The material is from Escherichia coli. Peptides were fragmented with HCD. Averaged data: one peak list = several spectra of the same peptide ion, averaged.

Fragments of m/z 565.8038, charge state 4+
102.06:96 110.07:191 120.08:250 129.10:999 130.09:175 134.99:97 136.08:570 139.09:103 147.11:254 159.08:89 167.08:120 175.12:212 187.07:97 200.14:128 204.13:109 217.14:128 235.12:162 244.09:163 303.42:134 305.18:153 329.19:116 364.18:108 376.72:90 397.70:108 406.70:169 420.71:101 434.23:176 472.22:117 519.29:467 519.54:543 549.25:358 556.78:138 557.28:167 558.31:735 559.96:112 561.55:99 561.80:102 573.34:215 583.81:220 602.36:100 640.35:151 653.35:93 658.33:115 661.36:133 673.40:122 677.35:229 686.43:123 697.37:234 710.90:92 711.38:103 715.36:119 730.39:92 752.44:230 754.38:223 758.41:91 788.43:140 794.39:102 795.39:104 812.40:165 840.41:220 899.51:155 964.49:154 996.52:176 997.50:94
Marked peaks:
129.10: y1-H2O
136.08: imm Y
519.54: y19 4+ M+1
519.29: y19 4+
549.25: y5
147.11: y1
697.37: y13 2+
677.35: y6
754.38: b7
583.81: y11 2+
840.41: y7
130.09: y1-NH3
964.49: b9-NH3
305.18: y3
640.35: y12 2+
661.36: b13 2+
472.22: b4
204.13: y2
561.80: precursor-NH3 4+ M+1
420.71: y7 2+
561.55: precursor-NH3 4+
187.07: b2
102.06: imm E
730.39: y20 3+
710.90: b14 2+
159.08: a2
First choice: ADERPGKINLGIGVYKDETGK
Conf.: secure, 99%
Chemical formula: C98H162N28O33
Calculated monoisotopic mass: 2259.1859 Da
Explained intensity: 51%
Protein match: Aspartate aminotransferase (aspC, P00509)
Protein positions: 22-42
Protein's organism: Escherichia coli